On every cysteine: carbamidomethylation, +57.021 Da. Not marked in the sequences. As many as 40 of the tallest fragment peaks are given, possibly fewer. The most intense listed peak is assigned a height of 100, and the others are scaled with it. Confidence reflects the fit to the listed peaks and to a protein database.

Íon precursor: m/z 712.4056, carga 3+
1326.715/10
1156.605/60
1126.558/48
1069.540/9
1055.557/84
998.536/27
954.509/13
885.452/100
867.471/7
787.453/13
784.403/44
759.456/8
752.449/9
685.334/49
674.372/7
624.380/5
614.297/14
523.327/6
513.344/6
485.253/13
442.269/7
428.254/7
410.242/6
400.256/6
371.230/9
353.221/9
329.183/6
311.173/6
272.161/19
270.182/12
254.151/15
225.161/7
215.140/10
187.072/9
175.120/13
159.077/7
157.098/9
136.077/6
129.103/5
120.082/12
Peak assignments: {"y18++": 954.509, "b6": 674.372, "b7": 787.453, "b16++": 867.471, "y1-H2O": 129.103, "a7": 759.456, "immonium F": 120.082, "immonium Y": 136.077}
Peptide: RAELFGIPGVTYSLTQGVVK - uncertain
Precursor neutral mass: 2134.195 Da

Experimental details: The analysed material came from Arabidopsis thaliana. Sample conditions: strain: Col-0; genotype: wild type; material: seedlings (cotyledons); treatment: lincomycin; time: 6 days after sowing; extract: soluble protein fraction. Peptides were produced with trypsin as the protease. The experiment used Q Exactive as its mass spectrometer.